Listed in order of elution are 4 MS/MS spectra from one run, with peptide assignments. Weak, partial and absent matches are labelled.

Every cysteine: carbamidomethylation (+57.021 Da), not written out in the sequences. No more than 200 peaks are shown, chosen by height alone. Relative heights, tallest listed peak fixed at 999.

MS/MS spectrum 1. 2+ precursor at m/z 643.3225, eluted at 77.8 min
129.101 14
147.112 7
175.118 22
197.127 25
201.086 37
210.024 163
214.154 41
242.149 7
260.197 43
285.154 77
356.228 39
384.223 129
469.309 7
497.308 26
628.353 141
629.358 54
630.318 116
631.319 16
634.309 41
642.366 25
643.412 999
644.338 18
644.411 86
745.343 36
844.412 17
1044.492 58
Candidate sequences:
- QLAEVDPESAAR (confidence 90%)
Explained peaks:
| m/z | ion |
|---|---|
| 175.118 | y1 |
| 214.154 | a2 |
| 242.149 | b2 |
| 630.318 | y6 |
| 631.319 | y6 M+1 |
| 634.309 | prec-H2O(2+) |
| 745.343 | y7 |
| 844.412 | y8 |
| 1044.492 | y10 |

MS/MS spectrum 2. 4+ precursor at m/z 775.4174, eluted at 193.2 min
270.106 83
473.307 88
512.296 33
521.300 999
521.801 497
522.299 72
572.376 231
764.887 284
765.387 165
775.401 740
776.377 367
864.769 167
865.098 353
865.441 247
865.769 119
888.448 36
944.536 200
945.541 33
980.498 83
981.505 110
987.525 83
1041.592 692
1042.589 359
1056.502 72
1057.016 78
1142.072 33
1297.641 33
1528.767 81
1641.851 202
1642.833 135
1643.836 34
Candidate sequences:
- IIQQLEAEQMSKEIPTFAPGDTVVVQVK (confidence 30%)
- IIQQIEAEQMSKEIPTFAPGDTVVVQVK (confidence 30%)
These differ only by I and L, which have the same mass.
Explained peaks, taking the likeliest candidate:
| m/z | ion |
|---|---|
| 270.106 | PGD internal |
| 473.307 | y4 |
| 512.296 | y10-H2O(2+) |
| 521.300 | y10(2+) |
| 521.801 | y10(2+) M+1 |
| 522.299 | y10(2+) M+2 |
| 572.376 | y5 |
| 764.887 | b13(2+) |
| 765.387 | b13(2+) M+1 |
| 944.536 | y9 |
| 945.541 | y9 M+1 |
| 1041.592 | y10 |
| 1042.589 | y10 M+1 |
| 1528.767 | b13 |
| 1641.851 | b14 |

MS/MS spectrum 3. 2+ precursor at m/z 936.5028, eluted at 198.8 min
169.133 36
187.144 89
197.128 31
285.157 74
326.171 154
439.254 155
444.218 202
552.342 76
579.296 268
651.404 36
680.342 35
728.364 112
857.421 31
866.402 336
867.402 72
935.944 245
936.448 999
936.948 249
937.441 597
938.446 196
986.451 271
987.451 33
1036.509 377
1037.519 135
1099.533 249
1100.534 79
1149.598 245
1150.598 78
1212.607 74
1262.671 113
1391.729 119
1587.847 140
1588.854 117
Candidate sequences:
- VGQPVELLVAGETPMGFK (confidence 90%)
Explained peaks:
| m/z | ion |
|---|---|
| 169.133 | PV-CO internal |
| 197.128 | PV internal |
| 285.157 | b3 |
| 326.171 | PVE internal |
| 439.254 | PVEL internal |
| 552.342 | PVELL internal |
| 579.296 | y5 |
| 651.404 | PVELLV internal |
| 680.342 | y6 |
| 866.402 | y8 |
| 867.402 | y8 M+1 |
| 1036.509 | y10 |
| 1037.519 | y10 M+1 |
| 1149.598 | y11 |
| 1150.598 | y11 M+1 |
| 1262.671 | y12 |
| 1391.729 | y13 |
| 1587.847 | y15 |
| 1588.854 | y15 M+1 |

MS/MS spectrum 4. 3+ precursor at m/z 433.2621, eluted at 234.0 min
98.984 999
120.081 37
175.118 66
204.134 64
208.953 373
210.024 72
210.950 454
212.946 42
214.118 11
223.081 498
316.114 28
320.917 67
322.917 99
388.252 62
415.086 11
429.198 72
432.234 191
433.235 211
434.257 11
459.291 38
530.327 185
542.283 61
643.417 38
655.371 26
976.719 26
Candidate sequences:
- LDAELLLAAAIGK (confidence 85%)
- LDAELLLAAALGK (confidence 15%)
These differ only by I and L, which have the same mass.
Explained peaks, taking the likeliest candidate:
| m/z | ion |
|---|---|
| 204.134 | y2 |
| 388.252 | y4 |
| 429.198 | b4 |
| 459.291 | y5 |
| 530.327 | y6 |
| 542.283 | b5 |
| 643.417 | y7 |
| 655.371 | b6 |

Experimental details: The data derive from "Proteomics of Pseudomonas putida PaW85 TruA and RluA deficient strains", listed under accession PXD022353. The specimen is from Pseudomonas putida KT2440. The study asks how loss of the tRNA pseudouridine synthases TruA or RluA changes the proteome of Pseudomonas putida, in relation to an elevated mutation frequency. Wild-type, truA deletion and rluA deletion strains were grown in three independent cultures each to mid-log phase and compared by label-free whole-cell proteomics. Experimental condition: strain: PaW85 (KT2440 isogenic); material: whole cells; genotype: rluA deletion; medium: M9 glucose + casamino acids; time: mid-log phase. Proteins were proteolysed with trypsin. These spectra were measured on LTQ Orbitrap XL.